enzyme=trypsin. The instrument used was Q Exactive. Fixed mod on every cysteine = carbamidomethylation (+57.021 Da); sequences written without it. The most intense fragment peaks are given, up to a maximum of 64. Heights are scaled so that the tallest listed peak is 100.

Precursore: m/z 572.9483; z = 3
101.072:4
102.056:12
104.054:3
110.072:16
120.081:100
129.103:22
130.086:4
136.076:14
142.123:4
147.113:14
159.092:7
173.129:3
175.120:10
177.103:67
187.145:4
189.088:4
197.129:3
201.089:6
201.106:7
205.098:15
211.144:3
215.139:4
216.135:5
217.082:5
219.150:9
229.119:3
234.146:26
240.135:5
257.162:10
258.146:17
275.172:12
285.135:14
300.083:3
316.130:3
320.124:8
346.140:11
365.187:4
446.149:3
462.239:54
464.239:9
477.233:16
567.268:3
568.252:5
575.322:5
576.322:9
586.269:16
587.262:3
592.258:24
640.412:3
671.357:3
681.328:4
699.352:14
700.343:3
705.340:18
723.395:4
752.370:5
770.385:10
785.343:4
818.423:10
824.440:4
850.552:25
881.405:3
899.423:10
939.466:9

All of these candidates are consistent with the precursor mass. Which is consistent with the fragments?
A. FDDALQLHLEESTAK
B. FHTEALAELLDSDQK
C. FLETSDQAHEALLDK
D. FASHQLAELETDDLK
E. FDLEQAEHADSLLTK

B - FHTEALAELLDSDQK. Count the b and y ions that match: 1 for A, 11 for B, 1 for C, 1 for D and 1 for E.

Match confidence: 0.90
Ion assignments:
- 101.072: imm. Q
- 102.056: imm. E
- 110.072: imm. H
- 120.081: imm. F
- 129.103: y1-18
- 130.086: y1-17
- 147.113: y1
- 201.089: int EA
- 229.119: int LD
- 257.162: y2-18
- 258.146: y2-17
- 275.172: y2
- 285.135: b2
- 446.149: int DSDQ
- 477.233: y4
- 567.268: parent-17^3
- 568.252: b5-18
- 586.269: b5
- 592.258: y5
- 671.357: a6
- 681.328: b6-18
- 699.352: b6
- 705.340: y6
- 752.370: b7-18
- 770.385: b7
- 818.423: y7
- 881.405: b8-18
- 899.423: b8